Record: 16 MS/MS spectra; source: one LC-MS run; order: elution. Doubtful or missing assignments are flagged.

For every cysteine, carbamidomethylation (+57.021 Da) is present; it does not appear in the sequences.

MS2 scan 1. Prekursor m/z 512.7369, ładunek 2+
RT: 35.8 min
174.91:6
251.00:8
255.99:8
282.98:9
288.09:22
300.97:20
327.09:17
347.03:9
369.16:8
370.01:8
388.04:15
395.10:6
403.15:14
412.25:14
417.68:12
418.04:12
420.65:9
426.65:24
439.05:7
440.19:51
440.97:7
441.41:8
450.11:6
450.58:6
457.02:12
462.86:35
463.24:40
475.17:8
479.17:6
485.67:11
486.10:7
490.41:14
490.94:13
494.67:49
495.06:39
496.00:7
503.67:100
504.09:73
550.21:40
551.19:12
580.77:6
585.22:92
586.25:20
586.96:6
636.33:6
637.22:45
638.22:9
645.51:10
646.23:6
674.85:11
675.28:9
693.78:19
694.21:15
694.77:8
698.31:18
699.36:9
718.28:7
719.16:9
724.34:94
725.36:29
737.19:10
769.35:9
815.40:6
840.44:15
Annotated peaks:
y1+ +R: 174.91
y2+ +L: 288.09
y3+ +D: 403.15
y4+ +F: 550.21
y5+ +S: 637.22
y6+ +S: 724.34
y7++ +Q: 426.65
b3+ +DGQ: 300.97
b4+ +S: 388.04
b5+ +S: 475.17
b7+ +FD: 737.19
b3-H2O+: 282.98
b4-H2O+: 370.01
b5-H2O+: 457.02
b7-H2O+: 719.16
precursor-H2O++: 503.67
y4+ M+1: 551.19
y5+ M+1: 638.22
y6+ M+1: 725.36
Ranked matches:
* DGQSSFDLR, probability 0.98
Mods: none; Intensity explained: 39%; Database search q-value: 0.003

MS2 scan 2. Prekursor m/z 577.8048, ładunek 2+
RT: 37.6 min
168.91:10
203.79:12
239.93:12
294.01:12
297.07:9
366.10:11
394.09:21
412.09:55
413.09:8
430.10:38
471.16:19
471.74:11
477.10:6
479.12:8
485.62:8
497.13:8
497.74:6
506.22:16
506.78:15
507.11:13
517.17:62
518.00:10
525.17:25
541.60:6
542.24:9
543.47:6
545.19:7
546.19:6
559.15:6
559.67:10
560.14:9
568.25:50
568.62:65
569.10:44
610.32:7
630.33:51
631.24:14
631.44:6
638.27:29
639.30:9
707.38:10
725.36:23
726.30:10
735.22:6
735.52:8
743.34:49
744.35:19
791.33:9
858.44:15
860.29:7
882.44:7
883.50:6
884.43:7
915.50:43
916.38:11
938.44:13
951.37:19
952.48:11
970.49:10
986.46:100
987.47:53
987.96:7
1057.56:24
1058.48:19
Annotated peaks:
y4+: 430.10
y5+ +S: 517.17
y6+ +L: 630.33
y7+ +I: 743.34
y8+ +D: 858.44
y9+ +G: 915.50
y10+ +A: 986.46
y11+ +A: 1057.56
b2+ +PA: 168.91
b3+ +A: 239.93
b4+ +G: 297.07
b5+ +D: 412.09
b6+ +I: 525.17
b7+ +L: 638.27
b10+ +SPE: 951.37
b5-H2O+: 394.09
b8-H2O+: 707.38
a6+: 497.13
a7+: 610.32
b8+ or y7-H2O+: 725.36
precursor-H2O++: 568.62
y5+ M+1: 518.00
y6+ M+1: 631.24
b7+ M+1: 639.30
y7+ M+1: 744.35
y9+ M+1: 916.38
b10+ M+1: 952.48
y10+ M+1: 987.47
y11+ M+1: 1058.48
Ranked matches:
* PAAGDILSPEGK, probability 0.99
Mods: none; Intensity explained: 68%; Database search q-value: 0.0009

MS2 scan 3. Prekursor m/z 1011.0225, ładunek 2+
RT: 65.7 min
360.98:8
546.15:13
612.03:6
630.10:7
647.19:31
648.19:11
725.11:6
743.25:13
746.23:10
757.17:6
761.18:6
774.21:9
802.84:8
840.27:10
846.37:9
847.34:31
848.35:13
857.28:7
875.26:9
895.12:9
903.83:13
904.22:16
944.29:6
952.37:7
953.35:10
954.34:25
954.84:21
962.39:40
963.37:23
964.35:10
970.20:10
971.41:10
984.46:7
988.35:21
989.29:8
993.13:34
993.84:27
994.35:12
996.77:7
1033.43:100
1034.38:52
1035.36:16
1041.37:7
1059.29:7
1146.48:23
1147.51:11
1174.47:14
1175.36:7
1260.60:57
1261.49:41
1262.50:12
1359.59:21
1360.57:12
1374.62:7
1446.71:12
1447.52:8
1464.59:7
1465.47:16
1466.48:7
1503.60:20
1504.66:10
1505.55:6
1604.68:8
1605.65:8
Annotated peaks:
y3+ +TIK: 360.98
y5+ +GQ: 546.15
y6+ +T: 647.19
y7+ +V: 746.23
y8+ +T: 847.34
y9+ +D: 962.39
y10+ +A: 1033.43
y11+ +I: 1146.48
y12+ +N: 1260.60
y13+ +V: 1359.59
y14+ +S: 1446.71
y15+ +G: 1503.60
y16+ +T: 1604.68
y16++: 802.84
y17++ +S: 846.37
y18++ +N[Deamidated]: 903.83
y19++ +T: 954.34
b8+: 761.18
b9+ +N: 875.26
b10+ +I: 988.35
b11+ +A: 1059.29
b12+ +D: 1174.47
b14+ +TV: 1374.62
y9-H2O+: 944.29
b8-H2O+: 743.25
b9-H2O+: 857.28
b11-H2O+: 1041.37
y6+ M+1: 648.19
y8+ M+1: 848.35
y9+ M+1: 963.37
b10+ M+1: 989.29
y10+ M+1: 1034.38
y11+ M+1: 1147.51
b12+ M+1: 1175.36
y12+ M+1: 1261.49
y13+ M+1: 1360.57
y14+ M+1: 1447.52
y15+ M+1: 1504.66
y16+ M+1: 1605.65
Ranked matches:
* ITN[Deamidated]STGSVNIADTVTGQTIK, probability 0.95
Mods: deamidation on N3; Intensity explained: 72%

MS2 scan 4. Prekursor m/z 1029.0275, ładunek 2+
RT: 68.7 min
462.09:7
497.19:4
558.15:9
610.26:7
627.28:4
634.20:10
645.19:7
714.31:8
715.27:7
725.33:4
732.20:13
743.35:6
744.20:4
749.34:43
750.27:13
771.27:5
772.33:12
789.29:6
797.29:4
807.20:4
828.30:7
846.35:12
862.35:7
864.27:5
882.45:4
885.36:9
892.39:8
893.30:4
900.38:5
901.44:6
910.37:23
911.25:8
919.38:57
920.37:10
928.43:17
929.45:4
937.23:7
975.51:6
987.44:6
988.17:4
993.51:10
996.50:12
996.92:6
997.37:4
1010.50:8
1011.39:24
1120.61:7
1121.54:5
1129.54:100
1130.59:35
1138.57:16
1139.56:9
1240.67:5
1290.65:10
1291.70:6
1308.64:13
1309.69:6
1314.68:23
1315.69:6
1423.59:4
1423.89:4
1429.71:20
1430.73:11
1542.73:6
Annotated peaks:
y4+: 462.09
y6+ +GD: 634.20
y7+ +N[Deamidated]: 749.34
y8+ +I: 862.35
y9+ +G: 919.38
y11+ +PI: 1129.54
y13+ +GQ: 1314.68
y14+ +D: 1429.71
y15+ +I: 1542.73
b8+: 743.35
b10+ +GQ: 928.43
b12+ +PI: 1138.57
b14+ +GI: 1308.64
b15+ +N[Deamidated]: 1423.59
y7-NH3+: 732.20
y12-NH3+: 1240.67
b6-H2O+: 497.19
b7-H2O+: 610.26
b8-H2O+: 725.33
b10-H2O+: 910.37
b12-H2O+: 1120.61
b14-H2O+: 1290.65
a9+ or y15++: 772.33
y7+ M+1: 750.27
b10-H2O+ M+1: 911.25
y9+ M+1: 920.37
b10+ M+1: 929.45
y11+ M+1: 1130.59
b12+ M+1: 1139.56
b14+ M+1: 1309.69
y13+ M+1: 1315.69
y14+ M+1: 1430.73
Ranked matches:
* IAATGTIDGQPIGIN[Deamidated]GDISSR, probability 0.98
Mods: deamidation on N15; Intensity explained: 70%; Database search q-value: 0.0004

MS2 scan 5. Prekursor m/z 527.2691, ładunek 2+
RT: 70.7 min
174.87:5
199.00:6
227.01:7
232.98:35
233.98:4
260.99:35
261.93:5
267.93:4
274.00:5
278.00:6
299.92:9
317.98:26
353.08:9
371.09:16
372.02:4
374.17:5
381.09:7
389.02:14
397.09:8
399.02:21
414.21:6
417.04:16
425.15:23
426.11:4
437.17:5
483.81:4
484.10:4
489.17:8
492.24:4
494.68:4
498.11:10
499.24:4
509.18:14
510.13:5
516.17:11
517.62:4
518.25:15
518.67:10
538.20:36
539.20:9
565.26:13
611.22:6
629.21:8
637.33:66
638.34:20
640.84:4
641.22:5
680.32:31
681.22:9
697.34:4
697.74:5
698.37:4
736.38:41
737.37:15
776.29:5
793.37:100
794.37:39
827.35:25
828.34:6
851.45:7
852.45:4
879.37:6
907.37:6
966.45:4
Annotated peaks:
y2+ +MK: 278.00
y3+ +F: 425.15
y4+ +L: 538.20
y5+ +V: 637.33
y6+ +V: 736.38
y7+ +D: 851.45
y8+ +N[Deamidated]: 966.45
y8++: 483.81
b3+ +SN[Deamidated]D: 317.98
b4+ +V: 417.04
b5+ +V: 516.17
b6+ +L: 629.21
b7+ +F: 776.29
b8+ +M: 907.37
b3-H2O+: 299.92
b4-H2O+: 399.02
b5-H2O+: 498.11
b6-H2O+: 611.22
a8+: 879.37
precursor-H2O++: 518.25
y3+ M+1: 426.11
y4+ M+1: 539.20
y5+ M+1: 638.34
y6+ M+1: 737.37
y7+ M+1: 852.45
Ranked matches:
* SN[Deamidated]DVVLFMK, probability 0.99
Mods: deamidation on N2; Intensity explained: 44%; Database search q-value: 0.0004

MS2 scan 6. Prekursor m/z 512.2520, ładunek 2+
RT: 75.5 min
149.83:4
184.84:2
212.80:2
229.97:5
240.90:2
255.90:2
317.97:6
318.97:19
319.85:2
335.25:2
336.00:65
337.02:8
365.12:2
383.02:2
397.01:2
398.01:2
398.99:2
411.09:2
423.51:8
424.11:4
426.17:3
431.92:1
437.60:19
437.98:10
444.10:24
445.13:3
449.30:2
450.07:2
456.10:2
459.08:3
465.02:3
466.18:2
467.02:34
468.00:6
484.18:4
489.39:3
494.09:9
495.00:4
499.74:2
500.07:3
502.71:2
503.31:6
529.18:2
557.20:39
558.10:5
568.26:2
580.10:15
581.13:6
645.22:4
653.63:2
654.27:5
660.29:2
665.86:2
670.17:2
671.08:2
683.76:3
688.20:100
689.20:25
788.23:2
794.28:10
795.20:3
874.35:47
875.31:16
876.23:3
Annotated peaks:
y1+ +M: 149.83
y2+ +W: 336.00
y3+ +M: 467.02
y4+ +L: 580.10
y6+ +DV: 794.28
b2+ +TK: 229.97
b4+ +DV: 444.10
b5+ +L: 557.20
b6+ +M: 688.20
b7+ +W: 874.35
b7++: 437.60
y2-H2O+: 317.97
y2-NH3+: 318.97
b4-H2O+: 426.17
a5+: 529.18
b4+ M+1: 445.13
y3+ M+1: 468.00
b5+ M+1: 558.10
y4+ M+1: 581.13
b6+ M+1: 689.20
y6+ M+1: 795.20
b7+ M+1: 875.31
Ranked matches:
* TKDVLMWM, probability 0.99
Mods: none; Intensity explained: 78%; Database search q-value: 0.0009; Peptide ends: one end was not made by the enzyme

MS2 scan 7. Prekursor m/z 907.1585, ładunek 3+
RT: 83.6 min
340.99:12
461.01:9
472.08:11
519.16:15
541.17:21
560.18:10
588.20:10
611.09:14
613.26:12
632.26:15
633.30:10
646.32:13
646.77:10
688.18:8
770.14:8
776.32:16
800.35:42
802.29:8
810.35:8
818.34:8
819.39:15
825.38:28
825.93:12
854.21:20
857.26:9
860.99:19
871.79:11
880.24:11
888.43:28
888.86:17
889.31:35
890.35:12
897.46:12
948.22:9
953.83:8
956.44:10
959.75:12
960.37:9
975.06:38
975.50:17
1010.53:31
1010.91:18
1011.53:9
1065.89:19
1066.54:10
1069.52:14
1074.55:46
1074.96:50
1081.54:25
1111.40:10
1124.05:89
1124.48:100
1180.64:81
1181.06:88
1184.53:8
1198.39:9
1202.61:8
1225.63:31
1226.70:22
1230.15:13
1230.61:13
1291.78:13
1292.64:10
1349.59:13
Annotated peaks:
y7+: 800.35
y10+ +PAI: 1081.54
y12+ +PL: 1291.78
y15++ +TEK: 825.38
y16++ +A: 860.99
y18++ +DI: 975.06
y19++ +A: 1010.53
y20++ +Q: 1074.96
y21++ +V: 1124.48
y22++ +I: 1181.06
y23++ +V: 1230.61
b5+: 472.08
b8+ +VQA: 770.14
b11+ +DIA: 1069.52
b16++: 819.39
b19++ +PAI: 960.37
y12+ M+1: 1292.64
Ranked matches:
* DGSVIVQADIATEKPLPAIPQDALEK selected as M+1, probability 0.90
Mods: none; Intensity explained: 39%; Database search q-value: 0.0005

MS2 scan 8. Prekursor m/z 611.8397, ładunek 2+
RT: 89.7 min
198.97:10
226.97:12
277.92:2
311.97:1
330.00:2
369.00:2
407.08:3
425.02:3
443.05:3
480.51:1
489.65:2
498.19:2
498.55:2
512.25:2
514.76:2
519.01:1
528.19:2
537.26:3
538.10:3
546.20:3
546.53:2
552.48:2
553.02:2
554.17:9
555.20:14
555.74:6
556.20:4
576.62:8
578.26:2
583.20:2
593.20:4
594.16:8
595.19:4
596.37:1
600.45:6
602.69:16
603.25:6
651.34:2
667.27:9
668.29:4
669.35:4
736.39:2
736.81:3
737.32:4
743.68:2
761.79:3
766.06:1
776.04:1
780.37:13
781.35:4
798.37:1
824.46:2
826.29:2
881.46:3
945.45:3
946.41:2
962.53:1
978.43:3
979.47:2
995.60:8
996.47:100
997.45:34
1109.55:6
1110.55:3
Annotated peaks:
y3+ +EMK: 407.08
y4+ +F: 554.17
y5+ +L: 667.27
y6+ +L: 780.37
y7+ +T: 881.46
y8+ +N[Deamidated]: 996.47
y9+ +L: 1109.55
y9++: 555.20
b2+ +IL: 226.97
b4+ +N[Deamidated]T: 443.05
b6+ +LL: 669.35
b8+ +FE: 945.45
y4-NH3+: 537.26
y8-H2O+: 978.43
y9-H2O++: 546.20
a2+: 198.97
precursor-H2O++: 602.69
y5+ M+1: 668.29
y6+ M+1: 781.35
b8+ M+1: 946.41
y8+ M+1: 997.45
y9+ M+1: 1110.55
Ranked matches:
* ILN[Deamidated]TLLFEMK, probability 0.99
Mods: deamidation on N3; Intensity explained: 69%; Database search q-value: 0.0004

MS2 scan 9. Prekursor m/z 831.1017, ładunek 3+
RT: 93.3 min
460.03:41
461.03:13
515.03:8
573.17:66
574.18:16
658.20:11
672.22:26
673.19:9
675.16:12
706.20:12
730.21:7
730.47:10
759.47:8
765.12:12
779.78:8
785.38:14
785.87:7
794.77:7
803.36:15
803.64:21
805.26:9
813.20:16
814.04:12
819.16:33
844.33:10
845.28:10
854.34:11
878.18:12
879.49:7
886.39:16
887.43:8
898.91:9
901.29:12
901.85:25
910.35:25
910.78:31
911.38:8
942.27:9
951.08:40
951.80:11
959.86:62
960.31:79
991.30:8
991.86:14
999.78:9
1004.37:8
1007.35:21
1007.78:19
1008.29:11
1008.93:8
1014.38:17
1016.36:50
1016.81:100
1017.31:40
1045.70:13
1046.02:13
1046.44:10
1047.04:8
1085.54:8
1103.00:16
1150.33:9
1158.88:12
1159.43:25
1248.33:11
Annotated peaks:
y4+: 460.03
y5+ +L: 573.17
y6+ +V: 672.22
y7+ +L: 785.38
y8+ +T: 886.39
y9+ +Q: 1014.38
b7+: 765.12
b8+ +I: 878.18
b13++: 675.16
b15++ +QQ: 803.36
b17++ +TL: 910.78
b18++ +V: 960.31
b19++ +L: 1016.81
b22++ +N[Deamidated]GL: 1159.43
b14-H2O++: 730.21
b17-H2O++: 901.29
b18-H2O++: 951.08
b19-H2O++: 1007.35
y4+ M+1: 461.03
y5+ M+1: 574.18
y6+ M+1: 673.19
y8+ M+1: 887.43
Ranked matches:
* HAGSPWEIGLAETQQTLVLN[Deamidated]GLR, probability 0.95
Mods: deamidation on N20; Intensity explained: 49%; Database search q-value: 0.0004

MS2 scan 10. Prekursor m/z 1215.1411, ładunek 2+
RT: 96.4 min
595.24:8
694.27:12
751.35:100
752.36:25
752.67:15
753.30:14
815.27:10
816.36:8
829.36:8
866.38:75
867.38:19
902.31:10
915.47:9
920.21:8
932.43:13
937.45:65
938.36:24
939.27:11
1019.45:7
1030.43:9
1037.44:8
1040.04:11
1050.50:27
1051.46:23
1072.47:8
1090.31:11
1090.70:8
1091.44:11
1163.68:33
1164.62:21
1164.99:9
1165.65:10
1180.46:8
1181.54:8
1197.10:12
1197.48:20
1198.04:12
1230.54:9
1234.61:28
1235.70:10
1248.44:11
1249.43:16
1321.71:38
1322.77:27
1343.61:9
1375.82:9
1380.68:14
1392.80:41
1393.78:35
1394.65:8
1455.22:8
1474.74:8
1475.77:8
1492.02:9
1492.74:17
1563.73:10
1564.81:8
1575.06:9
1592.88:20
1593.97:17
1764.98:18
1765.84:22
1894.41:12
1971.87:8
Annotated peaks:
y5+: 595.24
y7+ +GV: 751.35
y8+ +N[Deamidated]: 866.38
y9+ +A: 937.45
y10+ +I: 1050.50
y11+ +L: 1163.68
y12+ +A: 1234.61
y13+ +S: 1321.71
y14+ +A: 1392.80
y16+ +TV: 1592.88
y18+ +GD: 1764.98
y21++ +ALE: 1040.04
b9+: 938.36
b10+ +V: 1037.44
b15+: 1492.74
b16+ +A: 1563.73
b20+: 1971.87
b9-H2O+: 920.21
b10-H2O+: 1019.45
b13-H2O+: 1248.44
b15-H2O+: 1474.74
a7+ or y6+: 694.27
y22++ or b11-H2O+: 1090.31
y7+ M+1: 752.36
y8+ M+1: 867.38
b9+ M+1: 939.27
y11+ M+1: 1164.62
y12+ M+1: 1235.70
y13+ M+1: 1322.77
y14+ M+1: 1393.78
b15-H2O+ M+1: 1475.77
b16+ M+1: 1564.81
y16+ M+1: 1593.97
y18+ M+1: 1765.84
Ranked matches:
* SYTALEGDTVASALIAN[Deamidated]GVHLLGR, probability 0.50
* SYTALEGDTVASALIAN[Deamidated]GVHLIGR, probability 0.50

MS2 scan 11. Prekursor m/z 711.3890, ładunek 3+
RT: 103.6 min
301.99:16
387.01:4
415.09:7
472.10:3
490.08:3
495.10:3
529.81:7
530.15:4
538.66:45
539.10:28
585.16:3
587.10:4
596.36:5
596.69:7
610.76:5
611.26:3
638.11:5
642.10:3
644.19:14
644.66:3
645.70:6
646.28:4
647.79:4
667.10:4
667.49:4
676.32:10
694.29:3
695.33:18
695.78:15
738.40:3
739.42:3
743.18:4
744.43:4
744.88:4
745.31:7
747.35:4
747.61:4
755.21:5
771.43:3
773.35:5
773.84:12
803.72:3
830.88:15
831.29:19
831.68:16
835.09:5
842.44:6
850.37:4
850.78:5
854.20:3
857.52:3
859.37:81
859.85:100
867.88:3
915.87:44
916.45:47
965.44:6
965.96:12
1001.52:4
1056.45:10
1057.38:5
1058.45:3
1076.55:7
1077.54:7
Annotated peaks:
y7+: 771.43
y10+ +PHA: 1076.55
y10++: 538.66
y11++ +D: 596.36
y13++ +VV: 695.33
y14++ +V: 744.88
y15++ +G: 773.84
y16++ +N[Deamidated]: 831.29
y17++ +G: 859.85
y18++ +I: 916.45
y19++ +V: 965.96
b3+ +MAV: 301.99
b4+ +I: 415.09
b5+ +G: 472.10
b7+ +N[Deamidated]G: 644.19
b11+: 1056.45
b11+ M+1: 1057.38
Ranked matches:
* MAVIGN[Deamidated]GVVVDPHALIAEIGR, probability 0.98
Mods: deamidation on N6; Intensity explained: 46%; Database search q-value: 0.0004

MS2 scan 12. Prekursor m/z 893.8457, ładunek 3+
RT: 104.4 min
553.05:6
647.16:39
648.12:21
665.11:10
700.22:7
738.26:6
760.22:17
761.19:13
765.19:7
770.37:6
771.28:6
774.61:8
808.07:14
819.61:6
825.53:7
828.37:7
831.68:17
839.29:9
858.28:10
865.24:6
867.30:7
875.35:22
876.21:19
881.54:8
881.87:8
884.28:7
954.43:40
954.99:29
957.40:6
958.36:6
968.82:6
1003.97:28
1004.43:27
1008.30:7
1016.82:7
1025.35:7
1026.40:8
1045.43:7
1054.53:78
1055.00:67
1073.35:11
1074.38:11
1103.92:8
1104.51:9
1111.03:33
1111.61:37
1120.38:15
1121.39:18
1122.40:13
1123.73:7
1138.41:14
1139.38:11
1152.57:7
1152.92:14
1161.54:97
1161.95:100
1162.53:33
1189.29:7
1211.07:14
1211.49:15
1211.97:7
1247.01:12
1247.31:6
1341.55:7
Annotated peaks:
y17++: 954.43
y18++ +V: 1004.43
y19++ +T: 1055.00
y20++ +L: 1111.61
y21++ +T: 1161.95
y22++ +V: 1211.49
y22+++: 808.07
y23++ +A: 1247.01
y23+++: 831.68
y21-H2O++: 1152.92
Ranked matches:
* GEAVTLTVTEFLILHSLAQRPGVVK selected as M+1, probability 0.90
Mods: none; Intensity explained: 30%; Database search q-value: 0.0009

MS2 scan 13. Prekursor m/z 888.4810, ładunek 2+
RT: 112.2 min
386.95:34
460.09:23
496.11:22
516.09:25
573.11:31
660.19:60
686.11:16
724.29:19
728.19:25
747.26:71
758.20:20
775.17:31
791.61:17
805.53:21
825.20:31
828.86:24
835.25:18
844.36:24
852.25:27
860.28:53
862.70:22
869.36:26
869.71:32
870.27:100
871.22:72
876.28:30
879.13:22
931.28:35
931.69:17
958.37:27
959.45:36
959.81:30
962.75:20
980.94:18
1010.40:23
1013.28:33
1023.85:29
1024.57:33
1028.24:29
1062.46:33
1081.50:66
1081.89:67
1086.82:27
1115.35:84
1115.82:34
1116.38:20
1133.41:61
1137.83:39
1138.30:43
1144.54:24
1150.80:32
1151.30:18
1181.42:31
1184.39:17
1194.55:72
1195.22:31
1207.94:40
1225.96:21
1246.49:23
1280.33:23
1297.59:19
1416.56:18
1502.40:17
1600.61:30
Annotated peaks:
y3+ +WVR: 460.09
y4+ +L: 573.11
y5+ +S: 660.19
y6+ +S: 747.26
y7+ +L: 860.28
y8+ +A: 931.28
y9+ +M: 1062.46
y10+ +A: 1133.41
y11+ +I: 1246.49
b8+: 844.36
b10+ +AL: 1028.24
b11+ +S: 1115.35
b15+: 1600.61
b10-H2O+: 1010.40
b12-H2O+: 1184.39
b13-H2O+: 1297.59
Ranked matches:
* LAEQSIAMALSSLWVR selected as M+1, probability 0.99
Mods: none; Intensity explained: 29%; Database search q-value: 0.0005

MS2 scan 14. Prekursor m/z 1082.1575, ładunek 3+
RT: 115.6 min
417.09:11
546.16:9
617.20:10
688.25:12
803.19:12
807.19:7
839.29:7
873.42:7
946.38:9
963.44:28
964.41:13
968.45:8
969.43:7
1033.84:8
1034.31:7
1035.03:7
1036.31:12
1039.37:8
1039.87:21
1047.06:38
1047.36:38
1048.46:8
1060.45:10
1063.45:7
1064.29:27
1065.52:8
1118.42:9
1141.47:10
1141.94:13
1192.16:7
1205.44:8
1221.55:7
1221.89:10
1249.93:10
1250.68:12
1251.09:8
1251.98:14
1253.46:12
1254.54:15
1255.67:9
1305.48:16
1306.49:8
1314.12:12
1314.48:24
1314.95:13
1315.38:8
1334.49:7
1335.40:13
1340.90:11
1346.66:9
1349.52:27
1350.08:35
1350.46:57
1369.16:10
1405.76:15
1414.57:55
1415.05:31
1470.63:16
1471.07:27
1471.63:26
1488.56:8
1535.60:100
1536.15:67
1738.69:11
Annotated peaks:
y3+ +LER: 417.09
y4+ +E: 546.16
y5+ +A: 617.20
y6+ +A: 688.25
y7+ +D: 803.19
y8+ +C: 963.44
y10+ +EL: 1205.44
y11+ +E: 1334.49
y12+ +A: 1405.76
b19++: 1141.47
b22++ +CDA: 1314.48
b23++ +A: 1350.08
b24++ +E: 1414.57
b25++ +L: 1471.07
b26++ +E: 1535.60
y13-H2O+: 1488.56
y8-NH3+ or b16-H2O++: 946.38
y8+ M+1: 964.41
Ranked matches:
* VDYHVFTEEFDEIITAEELCDAAELER selected as M+1, probability 0.90
Mods: only the fixed ones; Intensity explained: 36%; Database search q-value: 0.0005

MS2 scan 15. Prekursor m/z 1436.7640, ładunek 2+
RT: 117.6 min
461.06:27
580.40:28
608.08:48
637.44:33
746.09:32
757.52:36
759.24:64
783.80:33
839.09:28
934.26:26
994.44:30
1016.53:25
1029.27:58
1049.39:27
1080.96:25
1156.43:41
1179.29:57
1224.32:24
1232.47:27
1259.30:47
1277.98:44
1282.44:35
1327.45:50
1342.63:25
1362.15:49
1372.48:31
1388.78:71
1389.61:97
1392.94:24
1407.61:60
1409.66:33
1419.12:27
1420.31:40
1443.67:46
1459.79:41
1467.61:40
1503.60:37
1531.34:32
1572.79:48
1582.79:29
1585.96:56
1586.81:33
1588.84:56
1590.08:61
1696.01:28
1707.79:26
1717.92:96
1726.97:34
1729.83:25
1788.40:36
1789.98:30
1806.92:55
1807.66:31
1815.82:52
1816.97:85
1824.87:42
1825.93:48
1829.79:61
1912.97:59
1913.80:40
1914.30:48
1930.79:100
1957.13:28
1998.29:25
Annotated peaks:
y4+: 461.06
y5+ +F: 608.08
y8+ +QVV: 934.26
y12+: 1388.78
y13+ +A: 1459.79
y14+ +E: 1588.84
y16+ +VQ: 1815.82
b12+: 1156.43
b18+: 1824.87
b17-H2O+: 1707.79
b18-H2O+: 1806.92
b18+ M+1: 1825.93
Ranked matches:
* ISVSGSTLVVNVQEAQLVNQVVFN[Deamidated]GNR, probability 0.65
* ISVSGSTLVVNVQEAQLVNQVVFNGN[Deamidated]R, probability 0.15

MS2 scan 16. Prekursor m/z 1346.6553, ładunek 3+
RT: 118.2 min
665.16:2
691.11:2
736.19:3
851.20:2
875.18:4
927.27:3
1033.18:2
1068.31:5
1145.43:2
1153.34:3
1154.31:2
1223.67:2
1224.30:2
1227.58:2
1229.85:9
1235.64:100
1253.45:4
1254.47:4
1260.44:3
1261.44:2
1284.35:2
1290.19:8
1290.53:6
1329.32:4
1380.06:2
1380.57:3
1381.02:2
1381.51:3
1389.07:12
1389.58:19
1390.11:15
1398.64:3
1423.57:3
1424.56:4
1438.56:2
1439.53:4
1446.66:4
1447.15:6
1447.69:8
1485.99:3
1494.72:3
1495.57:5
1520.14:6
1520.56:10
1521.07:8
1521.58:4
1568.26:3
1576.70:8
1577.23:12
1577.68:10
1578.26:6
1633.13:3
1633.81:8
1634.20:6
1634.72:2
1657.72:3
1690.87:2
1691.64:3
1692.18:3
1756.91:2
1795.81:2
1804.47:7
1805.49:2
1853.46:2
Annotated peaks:
y12+: 1398.64
y25++: 1389.58
y26++ +D: 1446.66
y27++ +F: 1520.56
y28++ +I: 1577.23
y30++ +DI: 1690.87
y33+++ +PPE: 1235.64
Ranked matches:
* IGYPPEDIIFDPNIFAVATGIEEHNNYGVDFIEATR selected as M+1, probability 0.40
* IGYPPEDIIFDPN[Deamidated]IFAVATGIEEHNNYGVDFIEATR, probability 0.40
* IGYPPEDIIFDPNIFAVATGIEEHNN[Deamidated]YGVDFIEATR, probability 0.05

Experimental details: Sample organism: Rhizobium cf. leguminosarum. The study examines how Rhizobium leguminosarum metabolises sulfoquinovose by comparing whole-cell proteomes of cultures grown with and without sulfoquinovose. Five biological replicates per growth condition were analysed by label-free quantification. Conditions of this sample: material: whole cell lysate; treatment: sulfoquinovose. The peptides come from proteins digested with trypsin. The measurements used LTQ Orbitrap Elite as the mass spectrometer and CID for fragmentation. Fragment tolerance: 0.5 m/z.